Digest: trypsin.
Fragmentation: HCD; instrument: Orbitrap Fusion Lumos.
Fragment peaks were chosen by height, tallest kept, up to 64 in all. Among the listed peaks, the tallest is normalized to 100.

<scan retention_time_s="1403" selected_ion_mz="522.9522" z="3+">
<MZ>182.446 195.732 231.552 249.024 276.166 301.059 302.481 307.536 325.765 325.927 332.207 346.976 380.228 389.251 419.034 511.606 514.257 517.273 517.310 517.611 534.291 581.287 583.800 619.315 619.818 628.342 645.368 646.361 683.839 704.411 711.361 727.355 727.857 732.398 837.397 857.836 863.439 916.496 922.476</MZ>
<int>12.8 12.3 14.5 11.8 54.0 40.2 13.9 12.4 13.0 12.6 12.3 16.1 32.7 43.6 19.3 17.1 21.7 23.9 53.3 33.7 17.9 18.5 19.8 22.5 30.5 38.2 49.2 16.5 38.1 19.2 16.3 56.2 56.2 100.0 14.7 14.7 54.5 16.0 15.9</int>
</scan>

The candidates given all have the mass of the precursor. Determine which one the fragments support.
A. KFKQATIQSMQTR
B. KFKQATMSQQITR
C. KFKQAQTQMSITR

Candidate B, KFKQATMSQQITR. Matched b and y ions per candidate: 3 for A, 8 for B and 2 for C.

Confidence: 0.99
Peak assignments: [(276.166, "b2"), (389.251, "y3"), (517.273, "precursor-NH3^3"), (517.310, "y4"), (517.611, "precursor-NH3^3+i"), (581.287, "b10-NH3^2"), (628.342, "y5-NH3"), (645.368, "y5"), (704.411, "b6"), (711.361, "y12-NH3^2"), (732.398, "y6"), (863.439, "y7"), (922.476, "b8")]